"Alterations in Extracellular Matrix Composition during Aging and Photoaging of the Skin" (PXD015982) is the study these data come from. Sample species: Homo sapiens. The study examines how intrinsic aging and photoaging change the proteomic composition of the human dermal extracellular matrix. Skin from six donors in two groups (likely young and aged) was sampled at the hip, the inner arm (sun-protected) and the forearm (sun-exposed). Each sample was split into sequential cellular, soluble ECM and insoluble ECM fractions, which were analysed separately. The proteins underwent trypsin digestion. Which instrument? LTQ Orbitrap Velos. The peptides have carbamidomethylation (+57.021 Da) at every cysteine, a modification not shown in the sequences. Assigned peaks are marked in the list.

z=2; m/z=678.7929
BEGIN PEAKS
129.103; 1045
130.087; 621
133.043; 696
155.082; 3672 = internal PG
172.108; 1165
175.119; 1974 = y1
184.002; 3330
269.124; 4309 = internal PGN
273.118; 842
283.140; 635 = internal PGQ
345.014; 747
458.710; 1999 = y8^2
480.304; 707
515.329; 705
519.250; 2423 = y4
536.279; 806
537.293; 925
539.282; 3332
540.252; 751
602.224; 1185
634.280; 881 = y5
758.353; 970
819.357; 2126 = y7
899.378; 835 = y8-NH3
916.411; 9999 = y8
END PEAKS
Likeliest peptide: GDPGNPGQDSQER - 0.90
Error: +0.8 ppm
Intensity explained: 62%
Bonds covered: 5 of 12
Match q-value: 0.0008
Protein: Collagen alpha-3(VI) chain (COL6A3, P12111)
Taxon: Homo sapiens
Precursor neutral mass: 1355.571 Da
Residues the ladder does not order: G1-N5, G7-Q8, S10-E12